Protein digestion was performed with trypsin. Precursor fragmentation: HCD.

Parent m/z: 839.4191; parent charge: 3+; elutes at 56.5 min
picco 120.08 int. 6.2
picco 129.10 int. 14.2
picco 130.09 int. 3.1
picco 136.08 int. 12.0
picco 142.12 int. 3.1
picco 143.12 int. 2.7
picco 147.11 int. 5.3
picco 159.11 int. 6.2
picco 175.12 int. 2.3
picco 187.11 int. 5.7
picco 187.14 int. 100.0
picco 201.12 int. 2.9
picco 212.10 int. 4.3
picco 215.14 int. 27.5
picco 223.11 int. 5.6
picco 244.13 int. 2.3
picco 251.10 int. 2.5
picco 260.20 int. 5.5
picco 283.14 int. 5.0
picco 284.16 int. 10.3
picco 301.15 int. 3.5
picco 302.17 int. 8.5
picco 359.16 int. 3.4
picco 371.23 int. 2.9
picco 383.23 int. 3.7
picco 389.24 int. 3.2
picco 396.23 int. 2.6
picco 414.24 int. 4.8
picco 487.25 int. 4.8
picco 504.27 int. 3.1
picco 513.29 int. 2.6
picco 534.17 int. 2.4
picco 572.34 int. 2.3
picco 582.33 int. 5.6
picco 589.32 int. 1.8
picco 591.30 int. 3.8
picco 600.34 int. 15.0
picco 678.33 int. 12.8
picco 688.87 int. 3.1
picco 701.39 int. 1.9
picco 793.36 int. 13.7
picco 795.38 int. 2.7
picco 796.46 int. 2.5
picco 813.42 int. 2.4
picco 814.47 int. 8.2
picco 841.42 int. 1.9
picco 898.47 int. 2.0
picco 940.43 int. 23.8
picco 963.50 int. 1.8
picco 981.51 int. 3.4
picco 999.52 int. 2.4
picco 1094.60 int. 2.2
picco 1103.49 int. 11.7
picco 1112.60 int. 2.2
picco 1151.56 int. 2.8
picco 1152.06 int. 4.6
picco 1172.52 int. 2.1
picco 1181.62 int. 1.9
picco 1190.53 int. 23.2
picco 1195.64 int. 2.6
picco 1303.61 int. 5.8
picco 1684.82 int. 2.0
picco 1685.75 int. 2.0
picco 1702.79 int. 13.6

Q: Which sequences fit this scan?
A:
  TISVGDKLPNSTLSYFDSSDELK, probability 99%

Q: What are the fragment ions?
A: 120.08 imm(F), 129.10 y1-H2O, 130.09 y1-NH3, 136.08 imm(Y), 147.11 y1, 159.11 internal-SV-CO, 187.11 internal-SV, 187.14 a2, 201.12 internal-IS, 212.10 internal-PN, 215.14 b2, 223.11 internal-SY-CO, 244.13 internal-DK, 251.10 internal-SY, 260.20 y2, 284.16 b3-H2O, 301.15 internal-GDK, 302.17 b3, 359.16 internal-SVGD, 371.23 y3-H2O, 383.23 b4-H2O, 389.24 y3, 414.24 internal-GDKL, 504.27 y4, 591.30 y5, 678.33 y6, 701.39 b7, 793.36 y7, 796.46 b8-H2O, 814.47 b8, 940.43 y8, 1103.49 y9, 1112.60 b11, 1151.56 y21^2, 1152.06 y21^2 isotope, 1172.52 y10-H2O, 1190.53 y10, 1195.64 b12-H2O, 1303.61 y11, 1685.75 y15-NH3, 1702.79 y15

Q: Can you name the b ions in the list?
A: b2, b3, b7, b8 and b11.

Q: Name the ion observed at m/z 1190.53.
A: Ion y10 is the peak at m/z 1190.53: the last 10 residues (SYFDSSDELK), charge 1+.